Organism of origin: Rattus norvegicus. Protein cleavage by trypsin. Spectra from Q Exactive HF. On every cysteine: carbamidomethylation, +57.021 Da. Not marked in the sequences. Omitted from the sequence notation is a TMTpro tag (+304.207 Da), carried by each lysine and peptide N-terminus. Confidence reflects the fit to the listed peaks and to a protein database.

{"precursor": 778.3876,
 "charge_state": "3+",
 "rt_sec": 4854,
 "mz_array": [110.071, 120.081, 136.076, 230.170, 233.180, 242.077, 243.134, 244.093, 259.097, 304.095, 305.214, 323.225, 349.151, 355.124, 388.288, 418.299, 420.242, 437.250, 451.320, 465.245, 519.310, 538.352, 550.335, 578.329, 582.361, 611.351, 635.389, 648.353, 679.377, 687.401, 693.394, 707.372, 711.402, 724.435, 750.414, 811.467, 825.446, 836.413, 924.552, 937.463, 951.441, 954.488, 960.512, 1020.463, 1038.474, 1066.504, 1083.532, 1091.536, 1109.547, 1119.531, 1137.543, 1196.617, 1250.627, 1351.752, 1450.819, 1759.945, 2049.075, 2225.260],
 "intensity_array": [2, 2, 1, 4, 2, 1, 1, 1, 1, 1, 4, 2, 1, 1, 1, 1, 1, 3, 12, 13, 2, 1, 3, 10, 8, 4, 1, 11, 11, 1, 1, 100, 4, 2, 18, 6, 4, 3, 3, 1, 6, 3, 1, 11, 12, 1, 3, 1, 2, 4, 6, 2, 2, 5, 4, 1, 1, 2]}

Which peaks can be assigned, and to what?
451.320 (y1) | 582.361 (y2) | 711.402 (y3) | 825.446 (y4) | 954.488 (y5) | 1083.532 (y6) | 1196.617 (y7) | 420.242 (b1) | 519.310 (b2) | 648.353 (b3) | 836.413 (b5) | 951.441 (b6) | 1038.474 (b7) | 1137.543 (b8) | 1250.627 (b9) | 693.394 (y3-18) | 937.463 (y5-17) | 1066.504 (y6-17) | 1020.463 (b7-18) | 1119.531 (b8-18) | 1109.547 (a8) | 304.095 (internal MGN(+0.98)) | 305.214 (tag ion)

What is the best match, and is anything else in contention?
DVEMGN(+0.98)SVIEENEMK
Posterior probability: 0.99